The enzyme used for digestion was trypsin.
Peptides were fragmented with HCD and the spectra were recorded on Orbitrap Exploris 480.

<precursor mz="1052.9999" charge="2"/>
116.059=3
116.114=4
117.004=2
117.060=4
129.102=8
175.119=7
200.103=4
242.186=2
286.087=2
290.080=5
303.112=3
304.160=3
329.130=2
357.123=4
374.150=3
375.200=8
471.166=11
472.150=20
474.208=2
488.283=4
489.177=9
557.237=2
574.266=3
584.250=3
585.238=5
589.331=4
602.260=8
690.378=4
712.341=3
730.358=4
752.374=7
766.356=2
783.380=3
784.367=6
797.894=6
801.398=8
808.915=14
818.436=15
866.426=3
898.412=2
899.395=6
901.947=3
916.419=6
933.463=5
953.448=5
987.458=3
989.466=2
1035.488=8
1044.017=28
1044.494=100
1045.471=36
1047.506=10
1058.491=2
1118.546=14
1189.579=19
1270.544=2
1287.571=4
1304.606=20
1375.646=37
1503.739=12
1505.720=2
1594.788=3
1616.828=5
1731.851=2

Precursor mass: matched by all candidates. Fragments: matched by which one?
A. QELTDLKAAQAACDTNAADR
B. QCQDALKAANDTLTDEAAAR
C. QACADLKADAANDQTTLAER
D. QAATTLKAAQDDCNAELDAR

C, namely QACADLKADAANDQTTLAER.

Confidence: 0.99
Ion assignments:
- p-17^2+, 1044.494
- y13, 1375.646
- b5-17, 472.150
- y12, 1304.606
- y11, 1189.579
- y7, 818.436
- y15^2+, 808.915
- y10, 1118.546
- y14, 1503.739
- b5-18, 471.166
- y9, 1047.506
- b5, 489.177
- y3, 375.200
- b6, 602.260
- b8, 801.398
- y14^2+, 752.374
- y1, 175.119
- b8-17, 784.367
- b9-17, 899.395
- b9, 916.419
- y18^2+, 953.448
- int. CAD, 290.080
- y15, 1616.828
- y8, 933.463
- b6-17, 585.238
- y5, 589.331
- y6, 690.378
- b13, 1287.571
- b4-17, 357.123
- b7, 730.358
- y4, 488.283
- b2, 200.103
- b6-18, 584.250
- b10, 987.458
- y2, 304.160
- b3, 303.112
- y17^2+, 901.947
- b7-18, 712.341
- a6, 574.266
- y16^2+, 866.426
- b4, 374.150
- b8-18, 783.380
- b13-17, 1270.544
- y16, 1731.851
- b11, 1058.491
- b9-18, 898.412
- b3-17, 286.087
- int. LK, 242.186